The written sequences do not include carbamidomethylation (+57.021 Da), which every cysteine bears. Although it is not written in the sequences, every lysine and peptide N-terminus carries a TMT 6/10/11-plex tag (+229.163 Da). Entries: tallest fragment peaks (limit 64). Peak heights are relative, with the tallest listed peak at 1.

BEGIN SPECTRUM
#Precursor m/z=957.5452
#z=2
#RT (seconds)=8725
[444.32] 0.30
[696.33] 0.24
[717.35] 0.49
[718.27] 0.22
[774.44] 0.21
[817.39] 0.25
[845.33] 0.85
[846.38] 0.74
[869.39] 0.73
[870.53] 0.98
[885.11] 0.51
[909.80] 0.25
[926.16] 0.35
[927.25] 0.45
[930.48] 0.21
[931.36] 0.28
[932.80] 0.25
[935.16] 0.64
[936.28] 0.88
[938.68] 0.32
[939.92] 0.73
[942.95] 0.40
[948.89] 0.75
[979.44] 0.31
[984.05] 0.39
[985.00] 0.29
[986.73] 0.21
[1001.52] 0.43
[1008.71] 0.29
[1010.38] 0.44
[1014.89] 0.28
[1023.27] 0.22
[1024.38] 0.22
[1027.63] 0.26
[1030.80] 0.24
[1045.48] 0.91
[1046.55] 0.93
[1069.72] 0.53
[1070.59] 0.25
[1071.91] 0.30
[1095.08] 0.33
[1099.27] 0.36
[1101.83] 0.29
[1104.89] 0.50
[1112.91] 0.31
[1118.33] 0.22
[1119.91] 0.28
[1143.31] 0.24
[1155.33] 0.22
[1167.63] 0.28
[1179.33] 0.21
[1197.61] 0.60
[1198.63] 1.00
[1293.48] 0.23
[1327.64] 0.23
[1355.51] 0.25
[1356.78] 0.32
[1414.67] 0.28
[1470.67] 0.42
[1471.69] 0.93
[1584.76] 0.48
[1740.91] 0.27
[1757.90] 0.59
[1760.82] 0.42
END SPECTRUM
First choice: TLGSEGALSPGGVASLLR [likely]
Measured neutral mass: 1913.076 Da
Fragment ions: 444.32 = b2, 717.35 = b5, 718.27 = b5 13C, 774.44 = b6, 817.39 = a7, 845.33 = b7, 869.39 = y9, 930.48 = a8, 1045.48 = b9, 1069.72 = y11, 1070.59 = y11 13C, 1197.61 = y13, 1327.64 = a13, 1355.51 = b13, 1470.67 = y16

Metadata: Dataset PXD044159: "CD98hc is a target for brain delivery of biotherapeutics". The sample material stems from Homo sapiens. The digesting enzyme was trypsin. The fragmentation method was CID, and the measurements were made on Orbitrap Fusion. Fragment m/z values are accurate only to about 0.5.